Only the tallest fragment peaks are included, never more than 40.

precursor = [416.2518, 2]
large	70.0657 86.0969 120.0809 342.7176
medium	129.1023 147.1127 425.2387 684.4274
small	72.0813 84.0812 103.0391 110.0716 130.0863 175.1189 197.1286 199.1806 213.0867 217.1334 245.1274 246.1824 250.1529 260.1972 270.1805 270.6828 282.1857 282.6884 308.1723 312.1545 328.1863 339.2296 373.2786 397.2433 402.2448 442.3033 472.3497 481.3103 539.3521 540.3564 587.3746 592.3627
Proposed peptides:
  FPDVLLK 99%
Modifications: none
Chemical formula: C41H66N8O10
Calculated mass: 830.4902 Da
Share of listed intensity explained: 82%
Cleavages seen: 6 of 6
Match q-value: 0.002
From protein: Probable arginine--tRNA ligase, cytoplasmic (PSYICH_LOCUS12745, A0A9P0D8P0)
Taxon: Psylliodes chrysocephalus
Fragment annotation: 120.0809: F immonium, 342.7176: y6++, 86.0969: L/I immonium, 70.0657: P immonium, 147.1127: y1, 129.1023: y1-H2O, 684.4274: y6, 425.2387: int(PDVL), 130.0863: y1-NH3, 587.3746: y5, 312.1545: int(PDV), 84.0812: K-NH3 immonium, 217.1334: a2, 72.0813: V immonium, 213.0867: int(PD), 260.1972: y2, 472.3497: y4, 328.1863: int(DVL), 373.2786: y3, 245.1274: b2

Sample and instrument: The analysed material came from Psylliodes chrysocephalus. The digestion used trypsin. Fragmentation: HCD; instrument: Q Exactive.